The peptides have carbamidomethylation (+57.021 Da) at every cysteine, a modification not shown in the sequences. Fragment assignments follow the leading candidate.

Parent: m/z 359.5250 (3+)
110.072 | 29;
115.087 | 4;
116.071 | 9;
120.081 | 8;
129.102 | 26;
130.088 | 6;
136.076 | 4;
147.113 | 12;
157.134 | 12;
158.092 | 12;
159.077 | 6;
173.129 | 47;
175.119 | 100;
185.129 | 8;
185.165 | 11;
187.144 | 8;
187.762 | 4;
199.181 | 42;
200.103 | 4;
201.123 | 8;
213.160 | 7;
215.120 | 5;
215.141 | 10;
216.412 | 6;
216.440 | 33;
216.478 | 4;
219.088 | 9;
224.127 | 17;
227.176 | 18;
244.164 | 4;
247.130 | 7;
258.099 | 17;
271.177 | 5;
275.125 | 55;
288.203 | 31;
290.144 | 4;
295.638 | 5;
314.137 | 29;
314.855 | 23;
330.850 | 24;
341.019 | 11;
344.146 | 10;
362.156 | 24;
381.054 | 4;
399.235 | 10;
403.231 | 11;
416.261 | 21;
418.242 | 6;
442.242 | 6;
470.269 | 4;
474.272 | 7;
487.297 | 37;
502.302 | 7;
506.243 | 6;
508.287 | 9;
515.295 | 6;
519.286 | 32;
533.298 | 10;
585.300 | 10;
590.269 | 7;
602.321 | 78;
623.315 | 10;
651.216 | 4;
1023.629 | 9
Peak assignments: 175.119 is y1 | 602.321 is y5 | 275.125 is b2 | 173.129 is SI-CO internal | 487.297 is y4 | 288.203 is y2 | 110.072 is H immonium | 362.156 is b3 | 416.261 is y3 | 158.092 is y1-NH3 | 399.235 is y3-NH3 | 344.146 is b3-H2O | 585.300 is y5-NH3 | 201.123 is SI internal | 590.269 is b5 | 247.130 is a2 | 295.638 is b5^2 | 271.177 is y2-NH3 | 200.103 is AQ internal | 470.269 is y4-NH3
Putative IDs:
* HHSIDAQLR: 99%
Modified residues: none
Molecular formula: C45H73N17O14
Calculated mass: 1075.5523 Da
Error: +0.8 ppm
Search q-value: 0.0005
Organism: Brachypodium distachyon
Precursor neutral mass: 1075.553 Da
Residues whose order the peaks leave open: none

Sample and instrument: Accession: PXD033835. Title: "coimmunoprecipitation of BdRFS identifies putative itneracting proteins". Taxon: Brachypodium distachyon. The sample: material: leaf; health: healthy; extract: co-immunoprecipitation eluate, in-gel trypsin digest. Enzymatic digestion was performed using trypsin. Instrument for these spectra: Q Exactive HF. Peaks come from MaxQuant's processed lists, in which most multiply charged fragments are given as 1+.